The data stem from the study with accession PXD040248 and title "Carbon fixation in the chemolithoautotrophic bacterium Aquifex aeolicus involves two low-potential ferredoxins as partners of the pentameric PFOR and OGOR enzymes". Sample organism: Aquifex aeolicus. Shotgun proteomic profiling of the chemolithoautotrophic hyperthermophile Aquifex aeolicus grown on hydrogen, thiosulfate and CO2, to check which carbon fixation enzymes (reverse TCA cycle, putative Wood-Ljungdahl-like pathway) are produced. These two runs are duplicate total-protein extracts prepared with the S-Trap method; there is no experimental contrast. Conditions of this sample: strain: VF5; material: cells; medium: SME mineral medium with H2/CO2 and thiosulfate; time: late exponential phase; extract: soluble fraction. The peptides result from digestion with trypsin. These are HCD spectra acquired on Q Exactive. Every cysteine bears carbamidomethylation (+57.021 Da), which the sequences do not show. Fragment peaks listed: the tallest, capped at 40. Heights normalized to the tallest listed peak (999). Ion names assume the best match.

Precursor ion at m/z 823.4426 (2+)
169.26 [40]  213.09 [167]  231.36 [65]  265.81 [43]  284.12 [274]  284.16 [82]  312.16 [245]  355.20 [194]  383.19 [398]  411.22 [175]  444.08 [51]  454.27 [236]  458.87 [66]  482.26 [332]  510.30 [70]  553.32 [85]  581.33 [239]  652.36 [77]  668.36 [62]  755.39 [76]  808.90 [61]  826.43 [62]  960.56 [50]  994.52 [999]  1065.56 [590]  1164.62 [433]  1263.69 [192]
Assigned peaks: 411.22 y3, 668.36 y6, 755.39 y7, 826.43 y8, 994.52 y10, 1065.56 y11, 1164.62 y12, 1263.69 y13, 284.12 b3, 383.19 b4, 482.26 b5, 581.33 b6, 652.36 b7, 355.20 a4, 454.27 a5, 213.09 internal-PD, 312.16 internal-PDV, 510.30 internal-PDVVV
Peptide candidates: {"APDVVVAPAASGSLYTK": "99%"}
PTMs: none
Chemical formula: C74H120N18O24
Monoisotopic mass: 1644.8723 Da
Precursor error: -1.0 ppm
Intensity explained: 90%
Bonds covered: 9 of 16
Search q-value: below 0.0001
Protein: Threonine synthase (thrC1, O66864)
Order not fixed by the main ion series: A1-D3, P8-A9, G12-L14, Y15-K17